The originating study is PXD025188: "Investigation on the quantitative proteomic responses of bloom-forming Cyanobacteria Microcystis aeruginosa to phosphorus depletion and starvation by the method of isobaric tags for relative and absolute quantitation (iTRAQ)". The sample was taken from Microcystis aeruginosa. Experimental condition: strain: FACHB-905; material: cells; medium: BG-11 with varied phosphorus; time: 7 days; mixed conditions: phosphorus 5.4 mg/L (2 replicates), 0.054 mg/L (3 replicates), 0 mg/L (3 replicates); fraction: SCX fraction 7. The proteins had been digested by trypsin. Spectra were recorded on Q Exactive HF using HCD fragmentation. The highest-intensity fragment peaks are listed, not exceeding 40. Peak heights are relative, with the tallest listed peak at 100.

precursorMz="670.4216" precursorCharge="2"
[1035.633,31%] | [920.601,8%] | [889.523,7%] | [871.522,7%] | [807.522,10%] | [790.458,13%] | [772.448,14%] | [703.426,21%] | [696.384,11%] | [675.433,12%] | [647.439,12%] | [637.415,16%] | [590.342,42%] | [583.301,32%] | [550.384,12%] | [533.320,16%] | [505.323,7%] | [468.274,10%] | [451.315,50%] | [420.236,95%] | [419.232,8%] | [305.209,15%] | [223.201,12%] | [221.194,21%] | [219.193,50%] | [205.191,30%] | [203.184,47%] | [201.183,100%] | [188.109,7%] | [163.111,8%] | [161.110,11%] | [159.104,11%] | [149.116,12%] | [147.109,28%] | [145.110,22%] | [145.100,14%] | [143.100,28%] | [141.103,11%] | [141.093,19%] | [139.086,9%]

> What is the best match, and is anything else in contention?
- (+304.21)-DLGISVK(+304.21) (high, 99%)

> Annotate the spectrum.
451.315 -> y1; 550.384 -> y2; 637.415 -> y3; 807.522 -> y5; 920.601 -> y6; 420.236 -> b1; 533.320 -> b2; 590.342 -> b3; 703.426 -> b4; 790.458 -> b5; 889.523 -> b6; 772.448 -> b5-H2O; 871.522 -> b6-H2O; 505.323 -> a2; 675.433 -> a4; 305.209 -> tag ion

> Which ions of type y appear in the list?
y1, y2, y3, y5 and y6.